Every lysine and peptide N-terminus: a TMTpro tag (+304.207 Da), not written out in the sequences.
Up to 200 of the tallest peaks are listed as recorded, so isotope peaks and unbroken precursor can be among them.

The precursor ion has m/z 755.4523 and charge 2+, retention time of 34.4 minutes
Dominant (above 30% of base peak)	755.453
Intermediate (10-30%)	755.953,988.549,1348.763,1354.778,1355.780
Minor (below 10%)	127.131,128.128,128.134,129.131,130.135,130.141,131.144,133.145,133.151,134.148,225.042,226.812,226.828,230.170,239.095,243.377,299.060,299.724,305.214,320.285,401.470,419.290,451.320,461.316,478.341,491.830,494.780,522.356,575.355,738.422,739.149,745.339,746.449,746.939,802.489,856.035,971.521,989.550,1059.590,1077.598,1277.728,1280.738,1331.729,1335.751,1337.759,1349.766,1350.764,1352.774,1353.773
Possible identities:
#1 RNINADAK, 95%
Calculated mass: 1508.8920 Da
Error: -1.3 ppm
Intensity explained: 65%
Bonds covered: 5 of 7
From protein: DM2 domain-containing protein (Bd1337, Q6MNC2)
Position in protein: 108-115
Stretches of unproven order: I3-N4, A5-D6
Fragment assignments:
mz,ion
127.131,tag reporter
128.128,tag reporter
128.134,tag reporter
129.131,tag reporter
130.135,tag reporter
130.141,tag reporter
131.144,tag reporter
133.145,tag reporter
133.151,tag reporter
134.148,tag reporter
305.214,tag ion
451.320,y1+
461.316,b1+
494.780,b6++
522.356,y2+
575.355,b2+
746.449,parent-H2O++
746.939,parent-NH3++
755.453,parent++
755.953,parent++ M+1
802.489,b4+
971.521,b6-NH3+
988.549,b6+
989.550,b6+ M+1
1059.590,b7+

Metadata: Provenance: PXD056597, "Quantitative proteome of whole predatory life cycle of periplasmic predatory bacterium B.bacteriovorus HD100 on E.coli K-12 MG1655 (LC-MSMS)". The sample analysed here came from Bdellovibrio bacteriovorus HD100. Sample details: strain: HD100 and K-12 MG1655; material: cell pellet; genotype: wild type; medium: Ca/HEPES buffer. The protein sample was treated with trypsin for digestion. Spectrometer: Orbitrap Fusion Lumos.